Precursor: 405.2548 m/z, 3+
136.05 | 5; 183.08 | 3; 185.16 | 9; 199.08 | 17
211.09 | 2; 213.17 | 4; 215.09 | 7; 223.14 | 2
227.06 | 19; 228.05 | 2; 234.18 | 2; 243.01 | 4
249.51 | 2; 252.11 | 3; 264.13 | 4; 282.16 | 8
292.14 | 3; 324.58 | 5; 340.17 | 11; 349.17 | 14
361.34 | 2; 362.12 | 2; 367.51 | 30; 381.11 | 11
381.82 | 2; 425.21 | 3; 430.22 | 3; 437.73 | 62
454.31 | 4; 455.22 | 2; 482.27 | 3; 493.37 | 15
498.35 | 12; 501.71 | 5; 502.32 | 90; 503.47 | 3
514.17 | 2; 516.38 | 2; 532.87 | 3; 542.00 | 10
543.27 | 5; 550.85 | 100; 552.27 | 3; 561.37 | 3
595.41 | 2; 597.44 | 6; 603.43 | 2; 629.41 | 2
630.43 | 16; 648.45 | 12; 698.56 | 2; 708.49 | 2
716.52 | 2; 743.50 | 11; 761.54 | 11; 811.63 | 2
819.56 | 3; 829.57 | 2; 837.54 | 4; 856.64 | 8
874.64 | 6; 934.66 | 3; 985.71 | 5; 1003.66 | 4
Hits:
- NILLEEKVKK (confidence 80%)
Measured neutral mass: 1212.743 Da
Peak annotations:
- y9++, 550.85
- y4, 502.32
- y7++, 437.73
- y9+++, 367.51
- y6++, 381.11
- y6-NH3, 743.50
- b4, 454.31
- y4 iso1, 503.47
- b4 iso1, 455.22

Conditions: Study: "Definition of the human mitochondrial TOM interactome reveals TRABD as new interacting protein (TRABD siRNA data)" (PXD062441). The sample originates from Homo sapiens. enzyme=trypsin. Setup: Orbitrap Ascend, HCD. Fragment tolerance: 0.5 m/z.